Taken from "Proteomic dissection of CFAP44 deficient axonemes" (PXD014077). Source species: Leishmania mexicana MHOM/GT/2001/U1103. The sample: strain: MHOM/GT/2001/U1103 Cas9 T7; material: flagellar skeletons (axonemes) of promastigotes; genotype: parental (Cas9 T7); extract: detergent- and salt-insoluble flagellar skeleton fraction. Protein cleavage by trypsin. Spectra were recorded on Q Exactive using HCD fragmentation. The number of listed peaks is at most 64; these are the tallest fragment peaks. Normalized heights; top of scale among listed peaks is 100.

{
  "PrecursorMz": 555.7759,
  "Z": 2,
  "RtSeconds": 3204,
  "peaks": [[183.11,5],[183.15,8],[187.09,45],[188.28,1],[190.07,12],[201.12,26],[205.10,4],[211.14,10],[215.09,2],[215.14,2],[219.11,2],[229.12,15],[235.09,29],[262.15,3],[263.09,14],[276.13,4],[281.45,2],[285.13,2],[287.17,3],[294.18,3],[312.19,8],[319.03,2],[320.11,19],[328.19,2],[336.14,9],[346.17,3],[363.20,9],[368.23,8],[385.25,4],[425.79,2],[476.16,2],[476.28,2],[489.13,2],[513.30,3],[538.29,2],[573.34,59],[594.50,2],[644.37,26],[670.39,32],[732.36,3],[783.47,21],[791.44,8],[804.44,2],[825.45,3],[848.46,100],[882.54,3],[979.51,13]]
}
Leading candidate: MMGFAPLTSR 99%
Modifications: none
Chemical formula: C48H79N13O13S2
Theoretical neutral mass: 1109.5362 Da
Error: +1.0 ppm
Explained intensity: 62%
Cleavages seen: 8 of 9
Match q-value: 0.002
Observed mass: 1109.537 Da
Fragment annotation:
m/z 848.46: y8
m/z 573.34: y5
m/z 235.09: a2
m/z 644.37: y6
m/z 320.11: b3
m/z 263.09: b2
m/z 979.51: y9
m/z 211.14: int(PL)
m/z 363.20: y3
m/z 336.14: int(MGF)
m/z 183.15: int(PL-CO)
m/z 791.44: y7
m/z 312.19: int(PLT)
m/z 276.13: int(GFA)
m/z 205.10: int(GF)
m/z 294.18: int(PLT-H2O)
m/z 262.15: y2
m/z 346.17: y3-NH3
m/z 287.17: y5^2
m/z 476.28: y4
m/z 219.11: int(FA)
m/z 215.14: int(LT)